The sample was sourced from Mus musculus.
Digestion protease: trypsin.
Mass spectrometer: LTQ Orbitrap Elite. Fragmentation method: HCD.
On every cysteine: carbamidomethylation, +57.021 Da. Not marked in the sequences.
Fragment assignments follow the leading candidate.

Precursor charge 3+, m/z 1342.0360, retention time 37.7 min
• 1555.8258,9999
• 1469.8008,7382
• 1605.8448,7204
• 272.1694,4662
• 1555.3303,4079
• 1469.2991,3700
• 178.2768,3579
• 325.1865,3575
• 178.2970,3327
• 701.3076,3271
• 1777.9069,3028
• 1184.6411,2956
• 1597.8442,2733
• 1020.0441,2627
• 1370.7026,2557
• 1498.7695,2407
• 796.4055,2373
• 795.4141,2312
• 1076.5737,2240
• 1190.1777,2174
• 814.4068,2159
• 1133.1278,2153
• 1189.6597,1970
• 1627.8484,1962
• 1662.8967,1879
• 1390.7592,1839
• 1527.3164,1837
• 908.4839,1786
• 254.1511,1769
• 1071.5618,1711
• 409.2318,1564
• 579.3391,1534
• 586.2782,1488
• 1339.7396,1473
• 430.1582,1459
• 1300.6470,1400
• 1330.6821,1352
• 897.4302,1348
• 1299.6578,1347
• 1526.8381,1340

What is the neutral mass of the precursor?
A neutral mass of 4023.086 Da follows from (m/z − 1.00728) × 3.

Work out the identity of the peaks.
254.15 (b(3)-H2O), 272.17 (y(2)), 325.19 (b(4)-H2O), 409.23 (y(3)), 430.16 (internal AQDD), 579.34 (y(5)), 586.28 (b(6)), 701.31 (b(7)), 795.41 (y(7)), 814.41 (b(8)), 897.43 (b(9)-H2O), 908.48 (y(8)), 1020.04 (y(18)^2), 1071.56 (y(9)), 1076.57 (y(19)^2), 1133.13 (y(20)^2), 1184.64 (y(10)), 1189.66 (y(21)^2), 1299.66 (y(11)), 1339.74 (y(24)^2), 1370.70 (y(12)), 1469.30 (y(27)^2), 1469.80 (y(27)^2 iso1), 1498.77 (y(13)), 1526.84 (y(28)^2), 1555.33 (y(29)^2), 1555.83 (y(29)^2 iso1), 1605.84 (y(30)^2)

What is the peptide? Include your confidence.
VATAQDDITGDGTTSNVLIIGELLKQADLYISEGLHPR - 99%

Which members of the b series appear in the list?
b6, b7 and b8.